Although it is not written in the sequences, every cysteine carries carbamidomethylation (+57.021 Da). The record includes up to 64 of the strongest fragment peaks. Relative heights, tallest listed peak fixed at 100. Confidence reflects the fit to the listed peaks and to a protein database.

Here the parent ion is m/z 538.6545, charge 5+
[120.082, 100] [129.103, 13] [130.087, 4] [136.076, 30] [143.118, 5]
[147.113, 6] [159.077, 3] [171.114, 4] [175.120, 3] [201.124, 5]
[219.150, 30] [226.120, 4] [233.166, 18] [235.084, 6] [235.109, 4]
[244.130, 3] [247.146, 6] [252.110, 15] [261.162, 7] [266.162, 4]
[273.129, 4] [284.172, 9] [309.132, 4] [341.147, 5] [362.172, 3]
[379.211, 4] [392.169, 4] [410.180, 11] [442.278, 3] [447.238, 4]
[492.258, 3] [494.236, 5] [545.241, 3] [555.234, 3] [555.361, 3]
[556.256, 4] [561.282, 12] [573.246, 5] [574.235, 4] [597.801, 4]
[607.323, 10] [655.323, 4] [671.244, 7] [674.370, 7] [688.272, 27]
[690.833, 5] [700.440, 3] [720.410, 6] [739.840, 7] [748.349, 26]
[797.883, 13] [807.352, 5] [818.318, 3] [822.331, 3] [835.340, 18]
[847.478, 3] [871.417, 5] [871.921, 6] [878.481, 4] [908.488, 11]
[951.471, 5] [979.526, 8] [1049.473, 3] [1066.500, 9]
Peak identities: 147.11 y1 +K; 284.17 y2 +H; 447.24 y3 +Y; 561.28 y4 +N; 674.37 y5 +I; 951.47 y7 +NY; 1066.50 y8 +D; 597.80 y9 2+ +K; 690.83 y11 2+ +AD; 748.35 y12 2+ +D; 797.88 y13 2+ +V; 871.42 y14 2+ +F; 252.11 b2 +NH; 309.13 b3 +G; 410.18 b4 +T; 573.25 b5 +Y; 688.27 b6 +D; 835.34 b7 +F; 129.10 y1-H2O; 130.09 y1-NH3; 266.16 y2-H2O; 1049.47 y8-NH3; 739.84 y12-NH3 2+; 235.08 b2-NH3; 392.17 b4-H2O; 555.23 b5-H2O; 671.24 b6-NH3; 818.32 b7-NH3; 159.08 internal-GT; 219.15 internal-FV-CO; 233.17 internal-FI-CO; 244.13 internal-DK; 247.15 internal-FV; 261.16 internal-FI; 362.17 internal-FVD; 120.08 imm F; 136.08 imm Y; 871.92 y14 2+ isotope
Possible sequences:
- NHGTYDFIFVDADKDNYINYHK | near certain, 99%
Mods: none; Elemental formula: C123H169N31O38; Calculated monoisotopic mass: 2688.2245 Da; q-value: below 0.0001; From protein: Caffeoyl-CoA O-methyltransferase 1 (CCOAOMT1, O49499); Protein positions: 165-186; Residues whose order the peaks leave open: N1-H2, A12-D13, N16-Y17

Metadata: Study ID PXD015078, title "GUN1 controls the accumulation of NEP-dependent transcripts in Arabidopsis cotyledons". The sample was sourced from Arabidopsis thaliana. Proteins were proteolysed with trypsin. The instrument in this experiment was Q Exactive.